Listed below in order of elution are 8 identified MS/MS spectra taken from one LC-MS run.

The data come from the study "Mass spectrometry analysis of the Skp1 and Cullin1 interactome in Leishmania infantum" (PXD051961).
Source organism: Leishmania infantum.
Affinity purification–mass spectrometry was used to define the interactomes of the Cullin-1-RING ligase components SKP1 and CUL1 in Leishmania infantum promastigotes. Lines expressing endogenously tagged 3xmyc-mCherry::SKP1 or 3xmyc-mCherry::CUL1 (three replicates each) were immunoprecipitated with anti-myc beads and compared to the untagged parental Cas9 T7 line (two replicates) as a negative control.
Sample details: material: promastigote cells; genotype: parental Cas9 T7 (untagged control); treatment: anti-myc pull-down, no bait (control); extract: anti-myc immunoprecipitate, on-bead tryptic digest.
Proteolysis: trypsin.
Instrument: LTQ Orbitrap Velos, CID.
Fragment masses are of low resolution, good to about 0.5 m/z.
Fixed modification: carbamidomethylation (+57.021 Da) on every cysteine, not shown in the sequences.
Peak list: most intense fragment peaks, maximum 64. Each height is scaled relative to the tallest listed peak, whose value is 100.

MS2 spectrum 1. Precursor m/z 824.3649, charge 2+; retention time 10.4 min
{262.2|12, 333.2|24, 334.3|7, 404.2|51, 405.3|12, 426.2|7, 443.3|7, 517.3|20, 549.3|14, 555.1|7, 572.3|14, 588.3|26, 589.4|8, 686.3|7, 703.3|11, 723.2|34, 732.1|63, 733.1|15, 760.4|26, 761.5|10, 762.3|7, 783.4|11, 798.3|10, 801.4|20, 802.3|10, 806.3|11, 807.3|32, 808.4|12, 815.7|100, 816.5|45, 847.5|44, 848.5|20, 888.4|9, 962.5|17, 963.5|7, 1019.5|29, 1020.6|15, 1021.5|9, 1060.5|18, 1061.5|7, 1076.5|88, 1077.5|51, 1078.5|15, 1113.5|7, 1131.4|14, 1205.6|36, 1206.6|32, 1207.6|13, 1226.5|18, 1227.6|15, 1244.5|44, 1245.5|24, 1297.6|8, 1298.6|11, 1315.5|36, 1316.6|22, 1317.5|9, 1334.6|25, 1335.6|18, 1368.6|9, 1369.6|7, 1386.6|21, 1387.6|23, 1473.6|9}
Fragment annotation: 262.2 [y2], 333.2 [y3], 404.2 [y4], 517.3 [y5], 588.3 [y6], 703.3 [y7], 760.4 [y8], 847.5 [y9], 962.5 [y10], 1019.5 [y11], 1076.5 [y12], 1205.6 [y13], 1334.6 [y14], 732.1 [y15++], 443.3 [b4], 572.3 [b5], 801.4 [b8], 888.4 [b9], 1060.5 [b11], 1131.4 [b12], 1244.5 [b13], 1315.5 [b14], 1386.6 [b15], 1473.6 [b16], 426.2 [b4-NH3], 555.1 [b5-NH3], 783.4 [b8-H2O], 1113.5 [b12-H2O], 1226.5 [b13-H2O], 1297.6 [b14-H2O], 1298.6 [b14-NH3], 1368.6 [b15-H2O], 815.7 [p-H2O++], 405.3 [y4 iso1], 589.4 [y6 iso1], 761.5 [y8 iso1], 802.3 [b8 iso1], 848.5 [y9 iso1], 963.5 [y10 iso1], 1020.6 [y11 iso1], 1061.5 [b11 iso1], 1077.5 [y12 iso1], 1206.6 [y13 iso1], 1227.6 [b13-H2O iso1], 1245.5 [b13 iso1], 1335.6 [y14 iso1]
Suggested sequence: GQQEEGGDSGDALAASR (0.99)
Mods: none; Chemical formula: C63H102N22O30; Calculated mass: 1646.7132 Da; Matched intensity: 79%; Bond coverage: 15 of 16; From protein: U3 small nucleolar RNA-associated protein 6 N-terminal domain-containing protein (LINJ_35_1980, A4IB97); Location: 662-678; Order taken from the database: G1-Q2

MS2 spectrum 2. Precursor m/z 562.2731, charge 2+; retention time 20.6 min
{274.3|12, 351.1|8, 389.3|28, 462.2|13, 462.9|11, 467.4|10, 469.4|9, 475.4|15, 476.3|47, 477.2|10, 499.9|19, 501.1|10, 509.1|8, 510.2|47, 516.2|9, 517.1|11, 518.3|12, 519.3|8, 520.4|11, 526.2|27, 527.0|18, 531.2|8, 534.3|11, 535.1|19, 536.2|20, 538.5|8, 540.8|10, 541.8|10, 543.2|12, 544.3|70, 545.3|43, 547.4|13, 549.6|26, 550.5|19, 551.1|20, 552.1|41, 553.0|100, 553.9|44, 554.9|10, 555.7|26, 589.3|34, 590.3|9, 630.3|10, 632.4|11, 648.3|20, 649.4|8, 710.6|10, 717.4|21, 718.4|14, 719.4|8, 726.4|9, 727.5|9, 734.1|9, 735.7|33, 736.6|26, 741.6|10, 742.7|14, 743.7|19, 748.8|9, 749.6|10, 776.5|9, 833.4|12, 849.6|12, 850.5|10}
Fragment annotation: 274.3 [y2], 389.3 [y3], 476.3 [y4], 589.3 [y5], 717.4 [y6], 648.3 [b6], 630.3 [b6-H2O], 833.4 [b8-NH3], 553.0 [p-H2O++], 477.2 [y4 iso1], 590.3 [y5 iso1], 649.4 [b6 iso1]
Suggested sequence: GDSFQLSDVR (0.99)
Mods: none; Chemical formula: C47H74N14O18; Calculated mass: 1122.5306 Da; Matched intensity: 26%; Bond coverage: 5 of 9; From protein: DNA topoisomerase (LINF_280024100, A0A6L0XIP2); Location: 464-473; Order taken from the database: G1-F4, V9-R10

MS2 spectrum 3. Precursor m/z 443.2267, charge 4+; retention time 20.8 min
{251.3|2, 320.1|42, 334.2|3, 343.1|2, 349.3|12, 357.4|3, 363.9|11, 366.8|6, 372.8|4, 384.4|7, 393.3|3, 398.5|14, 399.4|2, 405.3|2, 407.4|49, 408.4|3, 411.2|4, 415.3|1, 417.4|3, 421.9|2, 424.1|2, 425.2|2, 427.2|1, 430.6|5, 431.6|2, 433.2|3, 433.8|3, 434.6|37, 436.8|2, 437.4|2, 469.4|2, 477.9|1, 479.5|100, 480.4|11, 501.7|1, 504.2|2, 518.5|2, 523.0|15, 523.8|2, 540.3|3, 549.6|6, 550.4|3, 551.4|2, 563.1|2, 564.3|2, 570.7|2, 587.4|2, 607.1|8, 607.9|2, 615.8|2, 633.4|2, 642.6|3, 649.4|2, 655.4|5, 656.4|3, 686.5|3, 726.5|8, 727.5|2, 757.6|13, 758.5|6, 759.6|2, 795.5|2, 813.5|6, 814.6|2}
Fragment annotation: 479.5 [y9++], 320.1 [y9+++], 523.0 [y10++], 349.3 [y10+++], 434.6 [y13+++], 469.4 [b4], 540.3 [b5], 655.4 [b6], 726.5 [b7], 363.9 [b7++], 813.5 [b8], 407.4 [b8++], 398.5 [b8-H2O++], 727.5 [b7 iso1], 814.6 [b8 iso1]
Suggested sequence: HIAFADASPFGNGRPGR (0.99)
Mods: none; Chemical formula: C78H116N26O22; Calculated mass: 1768.8757 Da; Matched intensity: 67%; Bond coverage: 5 of 16; From protein: Small ribosomal subunit protein uS4 (LINF_070012400, A0A6L0XRV2); Location: 154-170; Order taken from the database: H1-F4, P9-R17

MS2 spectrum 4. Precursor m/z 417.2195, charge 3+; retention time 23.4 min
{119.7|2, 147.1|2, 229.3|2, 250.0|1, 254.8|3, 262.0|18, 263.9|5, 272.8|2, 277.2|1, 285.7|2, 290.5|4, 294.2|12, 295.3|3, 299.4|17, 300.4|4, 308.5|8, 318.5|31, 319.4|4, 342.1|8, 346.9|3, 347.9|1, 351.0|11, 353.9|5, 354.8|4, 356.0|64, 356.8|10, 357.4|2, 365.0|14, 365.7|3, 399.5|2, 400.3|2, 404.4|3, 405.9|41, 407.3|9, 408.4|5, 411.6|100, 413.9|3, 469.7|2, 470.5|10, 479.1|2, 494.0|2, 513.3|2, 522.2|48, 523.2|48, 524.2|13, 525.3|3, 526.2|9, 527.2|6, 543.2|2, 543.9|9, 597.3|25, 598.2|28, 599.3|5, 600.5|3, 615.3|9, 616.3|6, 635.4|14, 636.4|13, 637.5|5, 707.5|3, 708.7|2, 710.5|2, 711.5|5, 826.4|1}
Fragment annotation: 294.2 [y2], 407.3 [y3], 522.2 [y4], 262.0 [y4++], 635.4 [y5], 318.5 [y5++], 353.9 [y6++], 615.3 [b5], 365.0 [b6++], 526.2 [b4-H2O], 597.3 [b5-H2O], 598.2 [b5-NH3], 299.4 [b5-H2O++], 356.0 [b6-H2O++ or b6-NH3++], 411.6 [p-H2O+++], 599.3 [b5-NH3 iso1]
Suggested sequence: EREEALDIFK (0.99)
Mods: none; Chemical formula: C55H88N14O19; Calculated mass: 1248.6350 Da; Matched intensity: 59%; Bond coverage: 5 of 9; From protein: Probable eukaryotic initiation factor 4A (LINF_320009100, A0A6L0XLA9); Location: 425-434; Order taken from the database: E1-E4, F9-K10

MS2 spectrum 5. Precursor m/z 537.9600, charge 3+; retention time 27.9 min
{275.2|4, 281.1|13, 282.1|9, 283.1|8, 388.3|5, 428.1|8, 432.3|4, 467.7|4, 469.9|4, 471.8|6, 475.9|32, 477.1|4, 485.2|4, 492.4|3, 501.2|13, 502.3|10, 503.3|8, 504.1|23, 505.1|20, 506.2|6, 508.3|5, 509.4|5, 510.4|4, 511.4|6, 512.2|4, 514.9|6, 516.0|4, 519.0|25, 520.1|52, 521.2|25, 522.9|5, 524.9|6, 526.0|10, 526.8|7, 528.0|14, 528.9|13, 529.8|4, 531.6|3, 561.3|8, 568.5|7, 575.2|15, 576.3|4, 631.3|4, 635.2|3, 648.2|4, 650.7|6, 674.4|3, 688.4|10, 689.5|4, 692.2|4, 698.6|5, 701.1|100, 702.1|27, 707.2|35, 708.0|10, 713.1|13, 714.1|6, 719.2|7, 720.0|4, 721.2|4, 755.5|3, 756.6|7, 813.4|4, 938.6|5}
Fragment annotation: 432.3 [y3], 561.3 [y4], 281.1 [y4++], 674.4 [y5], 707.2 [y12++], 508.3 [b5], 938.6 [b9]
Suggested sequence: VVLPVTAEEIEEQR (0.90)
Mods: none; Chemical formula: C70H118N18O25; Calculated mass: 1610.8516 Da; Matched intensity: 10%; Bond coverage: 5 of 13; From protein: Putative rRNA methyltransferase (LINF_270026900, A0A6L0XH03); Location: 822-835; Order taken from the database: L3-V5, T6-E9, E12-R14

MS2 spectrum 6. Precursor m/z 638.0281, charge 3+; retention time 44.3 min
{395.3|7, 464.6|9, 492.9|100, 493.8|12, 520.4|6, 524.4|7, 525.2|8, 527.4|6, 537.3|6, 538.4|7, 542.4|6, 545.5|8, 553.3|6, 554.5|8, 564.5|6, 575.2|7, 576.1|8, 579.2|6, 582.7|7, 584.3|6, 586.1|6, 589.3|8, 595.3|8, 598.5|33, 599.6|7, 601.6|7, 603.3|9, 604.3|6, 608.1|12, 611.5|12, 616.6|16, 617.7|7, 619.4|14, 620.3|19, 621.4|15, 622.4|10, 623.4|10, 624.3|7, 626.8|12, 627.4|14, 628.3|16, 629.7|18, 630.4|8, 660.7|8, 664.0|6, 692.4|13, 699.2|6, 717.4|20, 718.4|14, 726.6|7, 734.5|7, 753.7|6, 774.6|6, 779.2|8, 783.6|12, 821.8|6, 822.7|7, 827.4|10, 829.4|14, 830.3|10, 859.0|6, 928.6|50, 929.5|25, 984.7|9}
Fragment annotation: 717.4 [y8], 984.7 [y11], 492.9 [y11++], 829.4 [b7], 928.6 [b8], 598.5 [b11++], 626.8 [b12++], 783.6 [b16++], 827.4 [b17++], 929.5 [b8 iso1]
Suggested sequence: APTLWFLVPGIGAQGGSLK (0.90)
Mods: none; Chemical formula: C91H142N22O23; Calculated mass: 1911.0618 Da; Matched intensity: 38%; Bond coverage: 6 of 18; From protein: Orotidine 5'-phosphate decarboxylase (LINF_160010700, A0A6L0X0X4); Location: 191-209; Order taken from the database: A1-L7, P9-I11, A13-G16, L18-K19

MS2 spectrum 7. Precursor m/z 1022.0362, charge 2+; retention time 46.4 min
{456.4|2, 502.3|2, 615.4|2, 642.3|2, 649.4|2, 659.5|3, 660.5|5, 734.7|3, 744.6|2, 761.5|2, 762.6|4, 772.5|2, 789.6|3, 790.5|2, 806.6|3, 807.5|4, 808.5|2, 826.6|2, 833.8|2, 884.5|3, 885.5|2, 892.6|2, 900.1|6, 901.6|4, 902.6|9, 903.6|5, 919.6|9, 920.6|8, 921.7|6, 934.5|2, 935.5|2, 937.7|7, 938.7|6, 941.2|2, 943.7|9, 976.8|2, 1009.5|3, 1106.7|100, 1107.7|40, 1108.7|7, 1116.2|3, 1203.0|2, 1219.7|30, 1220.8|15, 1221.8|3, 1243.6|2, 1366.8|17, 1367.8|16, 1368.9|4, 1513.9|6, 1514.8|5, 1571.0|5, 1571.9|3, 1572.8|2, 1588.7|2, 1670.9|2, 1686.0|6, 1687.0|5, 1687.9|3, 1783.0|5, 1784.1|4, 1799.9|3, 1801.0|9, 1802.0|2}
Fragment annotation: 1009.5 [y8], 1106.7 [y9], 1219.7 [y10], 1366.8 [y11], 1513.9 [y12], 1571.0 [y13], 937.7 [b9], 1799.9 [b16], 659.5 [b7-H2O], 660.5 [b7-NH3], 806.6 [b8-H2O], 807.5 [b8-NH3], 919.6 [b9-H2O], 1783.0 [b16-NH3], 502.3 [a6], 649.4 [a7], 808.5 [b8-NH3 iso1], 1107.7 [y9 iso1], 1220.8 [y10 iso1], 1367.8 [y11 iso1], 1514.8 [y12 iso1], 1571.9 [y13 iso1], 1784.1 [b16-NH3 iso1]
Suggested sequence: SASLNGFFLPQFYDVIPK (0.99)
Mods: none; Chemical formula: C99H143N21O26; Calculated mass: 2042.0513 Da; Matched intensity: 66%; Bond coverage: 7 of 17; Order taken from the database: S1-N5, Q11-I16, P17-K18

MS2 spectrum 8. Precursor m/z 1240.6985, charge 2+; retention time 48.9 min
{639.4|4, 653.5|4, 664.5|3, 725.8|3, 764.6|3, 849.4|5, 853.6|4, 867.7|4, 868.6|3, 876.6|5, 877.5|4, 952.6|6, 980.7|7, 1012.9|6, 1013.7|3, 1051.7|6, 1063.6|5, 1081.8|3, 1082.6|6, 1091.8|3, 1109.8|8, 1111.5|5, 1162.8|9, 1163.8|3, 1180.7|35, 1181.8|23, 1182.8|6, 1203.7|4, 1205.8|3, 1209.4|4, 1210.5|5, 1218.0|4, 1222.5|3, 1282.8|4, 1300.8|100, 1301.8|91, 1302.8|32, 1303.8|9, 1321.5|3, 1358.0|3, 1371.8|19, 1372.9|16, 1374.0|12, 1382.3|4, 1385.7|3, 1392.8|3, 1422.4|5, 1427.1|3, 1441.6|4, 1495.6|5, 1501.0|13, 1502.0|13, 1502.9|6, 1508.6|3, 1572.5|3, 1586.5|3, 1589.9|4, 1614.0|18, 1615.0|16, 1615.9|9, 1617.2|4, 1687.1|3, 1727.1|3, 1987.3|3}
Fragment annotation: 664.5 [y6], 876.6 [y8], 1203.7 [y11], 1300.8 [y12], 1371.8 [y13], 1501.0 [y14], 1614.0 [y15], 1727.1 [y16], 653.5 [b6], 867.7 [b8], 980.7 [b9], 1109.8 [b10], 1180.7 [b11], 1987.3 [b19], 1282.8 [y12-H2O], 1091.8 [b10-H2O], 1162.8 [b11-H2O], 952.6 [a9], 1081.8 [a10], 1181.8 [b11 iso1], 1301.8 [y12 iso1], 1372.9 [y13 iso1], 1502.0 [y14 iso1], 1615.0 [y15 iso1]
Suggested sequence: EVVEPVTILEAPPMVIVGIVGYR (0.99)
Mods: none; Chemical formula: C115H190N26O32S; Calculated mass: 2479.3760 Da; Matched intensity: 67%; Bond coverage: 10 of 22; Order taken from the database: E1-V6, P13-V15, I16-V17, G18-I19, V20-R23